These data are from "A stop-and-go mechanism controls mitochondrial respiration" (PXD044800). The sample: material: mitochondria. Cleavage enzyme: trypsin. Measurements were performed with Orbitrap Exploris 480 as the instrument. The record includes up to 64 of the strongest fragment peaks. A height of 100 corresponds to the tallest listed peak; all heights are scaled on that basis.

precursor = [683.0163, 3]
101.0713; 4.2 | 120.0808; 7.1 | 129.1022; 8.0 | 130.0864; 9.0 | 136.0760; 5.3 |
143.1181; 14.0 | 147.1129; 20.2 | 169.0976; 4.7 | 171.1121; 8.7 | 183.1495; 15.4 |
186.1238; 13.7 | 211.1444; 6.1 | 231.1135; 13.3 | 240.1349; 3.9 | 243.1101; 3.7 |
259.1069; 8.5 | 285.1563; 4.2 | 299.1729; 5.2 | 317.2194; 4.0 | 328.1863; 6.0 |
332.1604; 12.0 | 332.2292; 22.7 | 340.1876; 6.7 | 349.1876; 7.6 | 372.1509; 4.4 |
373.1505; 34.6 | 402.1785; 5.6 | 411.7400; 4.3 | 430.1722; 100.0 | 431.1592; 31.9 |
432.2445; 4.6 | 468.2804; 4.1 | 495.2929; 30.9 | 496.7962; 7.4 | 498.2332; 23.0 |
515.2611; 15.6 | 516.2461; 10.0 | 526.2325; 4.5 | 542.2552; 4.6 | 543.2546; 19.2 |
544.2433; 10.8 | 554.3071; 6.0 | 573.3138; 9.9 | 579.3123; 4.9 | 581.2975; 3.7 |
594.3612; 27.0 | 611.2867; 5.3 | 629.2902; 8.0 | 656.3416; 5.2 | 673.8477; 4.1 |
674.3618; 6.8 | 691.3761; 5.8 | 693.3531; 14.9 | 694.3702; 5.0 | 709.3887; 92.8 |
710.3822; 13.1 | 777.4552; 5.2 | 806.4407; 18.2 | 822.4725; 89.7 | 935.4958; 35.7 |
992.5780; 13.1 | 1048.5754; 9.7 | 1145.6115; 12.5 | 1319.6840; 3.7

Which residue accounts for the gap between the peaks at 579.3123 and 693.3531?
The interval measures 114.0408 and matches asparagine (N), residue mass 114.0429.

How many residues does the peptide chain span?
19 residues.

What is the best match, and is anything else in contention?
AVQNESVSSPIELNFDAVK - firm, 99%

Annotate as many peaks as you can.
935.4958 (y8) | 147.1129 (y1) | 806.4407 (y7) | 693.3531 (y6) | 143.1181 (a2) | 1145.6115 (y10) | 573.3138 (y10(2+)) | 1048.5754 (y9) | 130.0864 (y1-NH3) | 171.1121 (b2) | 129.1022 (y1-H2O) | 629.2902 (b6) | 120.0808 (immonium F) | 340.1876 (PIE internal) | 611.2867 (b6-H2O) | 299.1729 (b3) | 579.3123 (y5) | 542.2552 (b5) | 432.2445 (y4) | 372.1509 (QNE internal) | 101.0713 (immonium Q) | 317.2194 (y3) | 1319.6840 (y12)

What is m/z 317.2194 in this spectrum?
m/z 317.2194, ion y3, the last 3 residues (AVK), charge 1+.